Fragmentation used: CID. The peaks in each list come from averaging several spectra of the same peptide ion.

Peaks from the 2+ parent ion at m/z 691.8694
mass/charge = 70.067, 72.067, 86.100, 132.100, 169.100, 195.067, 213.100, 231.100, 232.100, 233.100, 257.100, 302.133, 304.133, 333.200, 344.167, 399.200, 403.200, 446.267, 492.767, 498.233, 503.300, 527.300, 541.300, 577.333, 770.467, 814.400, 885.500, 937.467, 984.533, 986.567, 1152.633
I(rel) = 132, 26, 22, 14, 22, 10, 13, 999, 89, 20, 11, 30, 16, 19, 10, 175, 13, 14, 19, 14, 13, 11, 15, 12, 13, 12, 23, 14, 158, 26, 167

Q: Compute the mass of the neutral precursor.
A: Result 1381.724 Da; calc: (m/z − 1.00728) × 2.

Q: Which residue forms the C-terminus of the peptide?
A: Residue: aspartate (D).

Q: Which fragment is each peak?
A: 231.100 = y2 +PD | 302.133 = y3 +A | 399.200 = y4 +P | 937.467 = y10 | 333.200 = b3 +KGF | 446.267 = b4 +I | 503.300 = b5 +G | 770.467 = b8 +PGI | 885.500 = b9 +D | 984.533 = b10 +V | 492.767 = b10(2+) | 541.300 = b11(2+) +P | 1152.633 = b12 +A | 169.100 = b2-NH3 | 70.067 = immonium P | 232.100 = y2 iso1 | 233.100 = y2 iso2

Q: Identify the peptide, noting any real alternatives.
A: KGFIGPGIDVPAPD - 0.99

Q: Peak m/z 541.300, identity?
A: m/z 541.300 is assigned as b11(2+), that is, the first 11 residues (KGFIGPGIDVP), charge 2+.

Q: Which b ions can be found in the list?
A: b3, b4, b5, b8, b9, b10, b11 and b12.

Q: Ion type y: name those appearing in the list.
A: y2, y3, y4 and y10.

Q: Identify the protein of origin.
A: Glutamate dehydrogenase 1, mitochondrial (Glud1, P10860), residues 212 to 225.